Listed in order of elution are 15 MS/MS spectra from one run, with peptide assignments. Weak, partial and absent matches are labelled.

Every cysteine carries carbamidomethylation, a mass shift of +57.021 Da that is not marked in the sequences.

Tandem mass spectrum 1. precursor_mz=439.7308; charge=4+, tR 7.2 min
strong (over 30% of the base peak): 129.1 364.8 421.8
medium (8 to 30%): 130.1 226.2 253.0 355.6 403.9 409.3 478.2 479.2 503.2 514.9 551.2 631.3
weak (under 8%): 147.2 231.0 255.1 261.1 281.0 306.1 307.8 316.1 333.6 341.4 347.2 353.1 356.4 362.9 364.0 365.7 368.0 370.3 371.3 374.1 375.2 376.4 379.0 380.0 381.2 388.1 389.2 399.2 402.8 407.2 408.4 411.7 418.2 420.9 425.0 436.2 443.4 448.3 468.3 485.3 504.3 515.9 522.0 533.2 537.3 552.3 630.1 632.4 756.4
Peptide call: unidentified

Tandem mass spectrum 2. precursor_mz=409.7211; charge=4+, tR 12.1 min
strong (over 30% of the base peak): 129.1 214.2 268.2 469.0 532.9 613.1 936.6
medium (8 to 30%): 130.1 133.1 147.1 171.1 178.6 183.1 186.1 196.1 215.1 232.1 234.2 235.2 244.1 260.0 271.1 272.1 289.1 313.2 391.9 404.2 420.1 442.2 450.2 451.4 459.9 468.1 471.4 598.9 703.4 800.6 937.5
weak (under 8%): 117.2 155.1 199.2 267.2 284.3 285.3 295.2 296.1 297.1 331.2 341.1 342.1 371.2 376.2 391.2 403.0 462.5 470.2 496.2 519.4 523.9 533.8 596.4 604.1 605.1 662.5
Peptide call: no peptide assigned

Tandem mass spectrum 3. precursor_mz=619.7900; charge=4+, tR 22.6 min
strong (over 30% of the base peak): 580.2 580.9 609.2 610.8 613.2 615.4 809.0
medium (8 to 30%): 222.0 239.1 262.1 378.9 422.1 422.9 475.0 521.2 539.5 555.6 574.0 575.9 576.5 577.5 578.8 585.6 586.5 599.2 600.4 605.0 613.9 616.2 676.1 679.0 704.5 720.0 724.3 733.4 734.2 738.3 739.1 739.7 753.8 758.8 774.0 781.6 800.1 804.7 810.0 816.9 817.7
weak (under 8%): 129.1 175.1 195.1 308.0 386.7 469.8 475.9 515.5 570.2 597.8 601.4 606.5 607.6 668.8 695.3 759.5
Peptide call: unidentified

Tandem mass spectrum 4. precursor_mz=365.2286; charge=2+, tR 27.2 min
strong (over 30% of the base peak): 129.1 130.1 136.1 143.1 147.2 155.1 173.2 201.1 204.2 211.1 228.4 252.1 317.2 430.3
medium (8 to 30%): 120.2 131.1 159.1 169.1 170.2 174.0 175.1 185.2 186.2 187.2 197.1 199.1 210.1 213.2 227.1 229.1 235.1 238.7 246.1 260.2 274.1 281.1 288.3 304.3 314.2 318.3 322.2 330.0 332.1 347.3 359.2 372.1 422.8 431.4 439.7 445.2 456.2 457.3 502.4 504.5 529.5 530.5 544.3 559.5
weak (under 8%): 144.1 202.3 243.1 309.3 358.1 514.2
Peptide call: AEVILGK (high, 95%)
Modified residues: none; Error: -0.8 ppm; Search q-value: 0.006
Fragment ions: y1+ (147.2) | y2+ (204.2) | y3+ (317.2) | y4+ (430.3) | y5+ (529.5) | b2+ (201.1) | y1-H2O+ (129.1) | a2+ (173.2)

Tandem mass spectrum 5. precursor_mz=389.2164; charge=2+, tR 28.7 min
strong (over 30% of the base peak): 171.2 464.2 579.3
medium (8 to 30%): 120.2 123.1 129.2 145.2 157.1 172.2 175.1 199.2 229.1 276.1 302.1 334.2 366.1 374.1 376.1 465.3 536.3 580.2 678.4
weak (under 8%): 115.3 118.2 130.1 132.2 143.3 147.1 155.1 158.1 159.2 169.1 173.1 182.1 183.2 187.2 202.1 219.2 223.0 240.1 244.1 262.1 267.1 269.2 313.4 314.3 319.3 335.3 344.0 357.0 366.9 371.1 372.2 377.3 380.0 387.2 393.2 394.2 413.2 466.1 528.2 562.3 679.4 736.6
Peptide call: VVDAFAR (high, 90%)
Modified residues: none; Error: +0.2 ppm; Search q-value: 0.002
Fragment ions: y1+ (175.1) | y3+ (393.2) | y4+ (464.2) | y5+ (579.3) | y6+ (678.4) | b2+ (199.2) | y1-H2O+ (157.1) | y2-NH3+ (229.1) | y3-NH3+ (376.1) | y5-NH3+ (562.3) | a2+ (171.2) | F immonium (120.2) | y3-NH3+ M+1 (377.3) | y4+ M+1 (465.3) | y5+ M+1 (580.2) | y6+ M+1 (679.4)

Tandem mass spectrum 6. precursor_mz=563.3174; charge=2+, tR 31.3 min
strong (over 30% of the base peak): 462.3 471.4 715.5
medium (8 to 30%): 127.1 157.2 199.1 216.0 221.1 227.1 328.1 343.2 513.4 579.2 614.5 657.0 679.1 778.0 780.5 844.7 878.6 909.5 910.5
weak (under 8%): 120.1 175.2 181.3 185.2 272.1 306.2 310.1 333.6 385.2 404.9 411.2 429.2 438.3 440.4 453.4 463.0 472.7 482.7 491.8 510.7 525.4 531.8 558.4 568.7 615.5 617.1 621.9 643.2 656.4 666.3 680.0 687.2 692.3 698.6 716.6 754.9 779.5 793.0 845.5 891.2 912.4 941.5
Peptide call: LAPETTAVPAR (high, 95%)
Modified residues: none; Error: +1.1 ppm; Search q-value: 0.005
Fragment ions: y1+ (175.2) | y3+ (343.2) | y5+ (513.4) | y6+ (614.5) | y7+ (715.5) | y8+ (844.7) | y9+ (941.5) | y9++ (471.4) | b2+ (185.2) | b4+ (411.2) | y9-H2O++ (462.3) | a2+ or y1-H2O+ (157.2) | y6+ M+1 (615.5) | y7+ M+1 (716.6) | y8+ M+1 (845.5)

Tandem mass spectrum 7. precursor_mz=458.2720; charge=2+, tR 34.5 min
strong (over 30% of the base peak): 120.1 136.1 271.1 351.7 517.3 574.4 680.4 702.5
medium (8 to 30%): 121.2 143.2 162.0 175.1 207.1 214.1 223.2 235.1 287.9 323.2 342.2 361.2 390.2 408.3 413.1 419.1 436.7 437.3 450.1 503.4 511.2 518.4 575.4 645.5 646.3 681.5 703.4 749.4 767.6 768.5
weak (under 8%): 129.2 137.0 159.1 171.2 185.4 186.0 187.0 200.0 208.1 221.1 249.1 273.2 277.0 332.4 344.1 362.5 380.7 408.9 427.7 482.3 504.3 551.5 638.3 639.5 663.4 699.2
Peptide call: no confident match

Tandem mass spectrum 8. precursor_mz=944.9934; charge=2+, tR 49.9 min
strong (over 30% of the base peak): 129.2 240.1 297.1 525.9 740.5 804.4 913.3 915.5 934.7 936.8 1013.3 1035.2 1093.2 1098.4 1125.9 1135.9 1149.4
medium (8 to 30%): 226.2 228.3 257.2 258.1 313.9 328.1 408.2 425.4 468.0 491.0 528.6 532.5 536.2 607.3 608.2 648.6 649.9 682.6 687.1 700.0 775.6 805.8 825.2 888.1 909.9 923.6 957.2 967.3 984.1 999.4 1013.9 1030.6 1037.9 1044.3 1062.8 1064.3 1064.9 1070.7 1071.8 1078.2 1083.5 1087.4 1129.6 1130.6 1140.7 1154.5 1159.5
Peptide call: none found

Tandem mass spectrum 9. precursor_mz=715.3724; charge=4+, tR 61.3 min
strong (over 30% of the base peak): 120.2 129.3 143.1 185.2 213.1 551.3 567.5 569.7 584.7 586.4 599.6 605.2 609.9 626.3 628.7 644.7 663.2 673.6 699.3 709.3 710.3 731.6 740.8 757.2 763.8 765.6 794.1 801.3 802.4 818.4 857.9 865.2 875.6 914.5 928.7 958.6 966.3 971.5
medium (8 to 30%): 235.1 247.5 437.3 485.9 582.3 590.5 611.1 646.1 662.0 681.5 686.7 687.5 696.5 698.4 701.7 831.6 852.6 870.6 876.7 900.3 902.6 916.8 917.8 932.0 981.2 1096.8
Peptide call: unknown

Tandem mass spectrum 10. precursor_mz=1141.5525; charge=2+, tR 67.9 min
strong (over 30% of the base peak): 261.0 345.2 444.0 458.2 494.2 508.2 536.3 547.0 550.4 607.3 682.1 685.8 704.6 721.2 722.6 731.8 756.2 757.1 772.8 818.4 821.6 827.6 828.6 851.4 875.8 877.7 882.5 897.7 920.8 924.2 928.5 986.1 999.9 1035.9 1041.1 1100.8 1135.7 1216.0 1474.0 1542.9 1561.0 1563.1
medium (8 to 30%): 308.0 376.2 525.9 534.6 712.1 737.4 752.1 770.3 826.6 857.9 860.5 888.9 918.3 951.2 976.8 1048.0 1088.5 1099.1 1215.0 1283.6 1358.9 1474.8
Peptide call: unassigned

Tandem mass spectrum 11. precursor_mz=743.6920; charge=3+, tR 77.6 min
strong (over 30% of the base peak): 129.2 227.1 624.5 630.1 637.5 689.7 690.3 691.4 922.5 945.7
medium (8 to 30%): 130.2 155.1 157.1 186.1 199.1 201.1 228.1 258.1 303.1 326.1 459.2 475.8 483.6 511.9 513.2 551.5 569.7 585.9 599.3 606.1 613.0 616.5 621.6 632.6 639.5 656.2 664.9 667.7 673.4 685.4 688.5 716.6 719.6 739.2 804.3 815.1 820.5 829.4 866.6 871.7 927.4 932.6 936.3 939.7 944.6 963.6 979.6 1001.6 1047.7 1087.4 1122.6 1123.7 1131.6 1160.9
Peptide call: no peptide assigned

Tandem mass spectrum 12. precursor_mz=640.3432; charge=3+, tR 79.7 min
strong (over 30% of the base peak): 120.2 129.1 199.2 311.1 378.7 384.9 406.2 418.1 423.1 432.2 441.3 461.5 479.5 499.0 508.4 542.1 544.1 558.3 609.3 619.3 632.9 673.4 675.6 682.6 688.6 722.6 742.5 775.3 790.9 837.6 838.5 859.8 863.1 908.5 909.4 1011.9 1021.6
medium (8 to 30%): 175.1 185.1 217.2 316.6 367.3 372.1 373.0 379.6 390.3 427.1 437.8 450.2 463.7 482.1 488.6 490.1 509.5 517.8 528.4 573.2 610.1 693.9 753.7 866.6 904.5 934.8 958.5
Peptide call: GRLLENQSLADLTWFR (high, 95%)
Modified residues: none; Error: +0.9 ppm; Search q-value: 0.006
Fragment ions: y1+ (175.1) | y3+ (508.4) | y4+ (609.3) | y5+ (722.6) | y6+ (837.6) | y7+ (908.5) | y8+ (1021.6) | y10++ (619.3) | b8++ (450.2) | b10++ (542.1) | F immonium (120.2) | y3+ M+1 (509.5) | y4+ M+1 (610.1) | y6+ M+1 (838.5)

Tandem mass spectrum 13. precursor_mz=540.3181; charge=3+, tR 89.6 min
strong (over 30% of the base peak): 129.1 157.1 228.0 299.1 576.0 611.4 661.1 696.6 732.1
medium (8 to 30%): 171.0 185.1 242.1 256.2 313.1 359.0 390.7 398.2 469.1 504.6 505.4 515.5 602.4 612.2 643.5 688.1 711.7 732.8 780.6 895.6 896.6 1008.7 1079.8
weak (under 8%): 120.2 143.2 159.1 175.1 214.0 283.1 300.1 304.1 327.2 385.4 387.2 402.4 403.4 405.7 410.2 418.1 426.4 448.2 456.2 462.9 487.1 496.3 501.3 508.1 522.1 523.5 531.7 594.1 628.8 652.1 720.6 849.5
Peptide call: no reliable match

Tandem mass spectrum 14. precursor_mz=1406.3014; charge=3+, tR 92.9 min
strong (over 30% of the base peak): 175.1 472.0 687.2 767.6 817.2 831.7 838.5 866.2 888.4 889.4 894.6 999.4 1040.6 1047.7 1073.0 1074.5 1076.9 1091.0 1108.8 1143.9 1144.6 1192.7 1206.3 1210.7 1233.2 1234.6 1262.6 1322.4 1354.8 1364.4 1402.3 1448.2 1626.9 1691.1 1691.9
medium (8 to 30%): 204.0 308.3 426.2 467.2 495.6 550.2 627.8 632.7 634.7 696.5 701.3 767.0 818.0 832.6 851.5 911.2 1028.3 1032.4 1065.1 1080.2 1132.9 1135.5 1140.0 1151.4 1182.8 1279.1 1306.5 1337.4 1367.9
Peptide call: no reliable match

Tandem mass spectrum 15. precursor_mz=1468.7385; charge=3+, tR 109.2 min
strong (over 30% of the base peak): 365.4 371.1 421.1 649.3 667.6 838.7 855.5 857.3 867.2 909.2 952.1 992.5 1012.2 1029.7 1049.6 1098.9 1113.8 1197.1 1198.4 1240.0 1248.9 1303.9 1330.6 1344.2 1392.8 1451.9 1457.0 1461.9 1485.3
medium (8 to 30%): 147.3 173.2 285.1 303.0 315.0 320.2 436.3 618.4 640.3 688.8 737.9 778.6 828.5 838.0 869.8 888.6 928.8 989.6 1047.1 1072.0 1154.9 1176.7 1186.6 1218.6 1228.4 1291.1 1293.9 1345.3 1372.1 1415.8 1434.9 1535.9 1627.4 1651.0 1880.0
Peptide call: not identified

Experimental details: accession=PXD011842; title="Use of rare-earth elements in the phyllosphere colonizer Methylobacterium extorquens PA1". Species sampled: Methylorubrum extorquens PA1. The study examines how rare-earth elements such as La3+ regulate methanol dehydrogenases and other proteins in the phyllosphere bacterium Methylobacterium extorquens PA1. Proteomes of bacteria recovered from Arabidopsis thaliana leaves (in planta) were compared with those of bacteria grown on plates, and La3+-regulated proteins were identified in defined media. Conditions of this sample: strain: PA1; material: bacterial cells. The proteins were cleaved with trypsin. Measured on Orbitrap Fusion (HCD). Fragment masses are of low resolution, good to about 0.5 m/z.